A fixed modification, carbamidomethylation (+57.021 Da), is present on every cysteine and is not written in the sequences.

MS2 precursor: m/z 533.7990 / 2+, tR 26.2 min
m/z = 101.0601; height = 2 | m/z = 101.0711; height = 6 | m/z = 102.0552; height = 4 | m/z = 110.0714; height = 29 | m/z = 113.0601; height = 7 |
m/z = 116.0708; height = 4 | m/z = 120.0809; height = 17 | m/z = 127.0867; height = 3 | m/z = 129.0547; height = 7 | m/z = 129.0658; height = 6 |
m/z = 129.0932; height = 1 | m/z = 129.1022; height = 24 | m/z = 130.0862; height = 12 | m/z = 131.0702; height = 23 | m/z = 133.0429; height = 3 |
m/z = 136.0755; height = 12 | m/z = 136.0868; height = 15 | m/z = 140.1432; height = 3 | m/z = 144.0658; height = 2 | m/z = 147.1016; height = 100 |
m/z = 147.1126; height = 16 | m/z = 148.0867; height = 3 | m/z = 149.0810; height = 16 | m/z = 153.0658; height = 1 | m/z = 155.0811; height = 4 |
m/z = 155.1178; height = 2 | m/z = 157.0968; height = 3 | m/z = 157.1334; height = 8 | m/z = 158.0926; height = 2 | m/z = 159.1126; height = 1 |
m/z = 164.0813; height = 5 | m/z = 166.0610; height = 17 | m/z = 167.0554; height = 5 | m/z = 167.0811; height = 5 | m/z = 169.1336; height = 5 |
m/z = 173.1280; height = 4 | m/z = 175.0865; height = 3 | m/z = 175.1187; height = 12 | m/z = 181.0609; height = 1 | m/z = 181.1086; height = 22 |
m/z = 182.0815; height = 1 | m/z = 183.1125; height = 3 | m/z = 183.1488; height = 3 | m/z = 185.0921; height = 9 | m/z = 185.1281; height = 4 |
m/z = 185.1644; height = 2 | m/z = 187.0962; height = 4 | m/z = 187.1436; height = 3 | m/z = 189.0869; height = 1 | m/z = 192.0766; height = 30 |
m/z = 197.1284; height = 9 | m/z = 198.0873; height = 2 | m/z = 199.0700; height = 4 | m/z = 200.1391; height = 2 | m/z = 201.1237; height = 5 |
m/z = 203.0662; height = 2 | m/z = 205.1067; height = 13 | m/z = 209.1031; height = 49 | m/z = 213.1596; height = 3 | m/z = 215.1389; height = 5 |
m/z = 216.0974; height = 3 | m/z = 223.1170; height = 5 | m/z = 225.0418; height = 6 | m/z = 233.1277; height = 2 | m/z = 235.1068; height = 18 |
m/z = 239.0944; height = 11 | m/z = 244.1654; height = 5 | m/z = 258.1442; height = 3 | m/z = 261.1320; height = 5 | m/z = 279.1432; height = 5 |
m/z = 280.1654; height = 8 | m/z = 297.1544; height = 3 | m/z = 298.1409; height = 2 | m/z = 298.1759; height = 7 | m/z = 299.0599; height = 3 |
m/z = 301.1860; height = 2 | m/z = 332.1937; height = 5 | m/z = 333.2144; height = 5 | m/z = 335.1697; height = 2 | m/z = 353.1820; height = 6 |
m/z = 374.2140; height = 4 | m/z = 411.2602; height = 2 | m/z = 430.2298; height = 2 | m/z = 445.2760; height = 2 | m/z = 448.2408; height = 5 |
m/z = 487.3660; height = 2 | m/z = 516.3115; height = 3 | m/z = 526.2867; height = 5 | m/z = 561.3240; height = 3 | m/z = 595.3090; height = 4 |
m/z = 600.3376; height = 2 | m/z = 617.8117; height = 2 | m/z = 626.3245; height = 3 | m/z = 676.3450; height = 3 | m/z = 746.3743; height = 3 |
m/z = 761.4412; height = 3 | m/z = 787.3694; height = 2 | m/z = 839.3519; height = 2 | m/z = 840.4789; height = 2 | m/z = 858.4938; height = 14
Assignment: AHPSILDSVK (near certain)
Modified residues: none
Formula: C47H79N13O15
Theoretical neutral mass: 1065.5819 Da
Precursor mass error: +1.5 ppm
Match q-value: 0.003
Observed mass: 1065.583 Da
Peaks accounted for: {"147.1126": "y1", "333.2144": "y3", "448.2408": "y4", "561.3240": "y5", "761.4412": "y7", "858.4938": "y8", "209.1031": "b2", "129.1022": "y1-H2O", "130.0862": "y1-NH3", "430.2298": "y4-H2O", "840.4789": "y8-H2O", "181.1086": "a2", "280.1654": "int(PSI-H2O)", "298.1759": "int(PSI)", "411.2602": "int(PSIL)", "526.2867": "int(PSILD)", "110.0714": "H immonium"}

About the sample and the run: Cleavage enzyme: trypsin. The instrument was Q Exactive, and the fragmentation method was HCD.